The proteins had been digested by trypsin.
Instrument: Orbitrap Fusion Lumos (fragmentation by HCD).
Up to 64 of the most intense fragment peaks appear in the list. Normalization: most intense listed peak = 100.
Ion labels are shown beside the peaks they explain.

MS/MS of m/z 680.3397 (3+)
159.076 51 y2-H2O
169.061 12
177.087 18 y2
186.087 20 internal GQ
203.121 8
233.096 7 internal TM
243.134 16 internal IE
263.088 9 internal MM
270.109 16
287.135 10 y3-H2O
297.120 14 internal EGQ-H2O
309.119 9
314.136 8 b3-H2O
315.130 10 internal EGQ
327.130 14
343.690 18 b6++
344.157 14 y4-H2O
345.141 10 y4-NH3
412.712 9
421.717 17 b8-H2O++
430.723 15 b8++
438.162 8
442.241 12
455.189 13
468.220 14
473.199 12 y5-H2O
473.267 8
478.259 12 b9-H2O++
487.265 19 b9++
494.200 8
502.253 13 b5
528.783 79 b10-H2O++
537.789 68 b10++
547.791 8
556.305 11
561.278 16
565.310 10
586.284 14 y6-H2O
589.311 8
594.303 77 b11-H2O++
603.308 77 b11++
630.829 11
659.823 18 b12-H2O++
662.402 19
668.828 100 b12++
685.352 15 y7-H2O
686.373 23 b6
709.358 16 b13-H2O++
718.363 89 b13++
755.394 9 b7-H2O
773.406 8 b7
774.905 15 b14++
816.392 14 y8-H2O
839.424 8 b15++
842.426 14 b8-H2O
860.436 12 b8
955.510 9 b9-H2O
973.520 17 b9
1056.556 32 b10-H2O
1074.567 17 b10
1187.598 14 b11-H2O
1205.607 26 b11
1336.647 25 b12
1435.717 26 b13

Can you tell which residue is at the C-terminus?
Threonine (T).

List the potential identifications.
GHHGIK(+56.03)SSLTMMVIEGQGT
Assignment confidence: highly likely

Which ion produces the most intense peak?
That peak, m/z 668.828, is b12++: the first 12 residues (GHHGIKSSLTMM), charge 2+.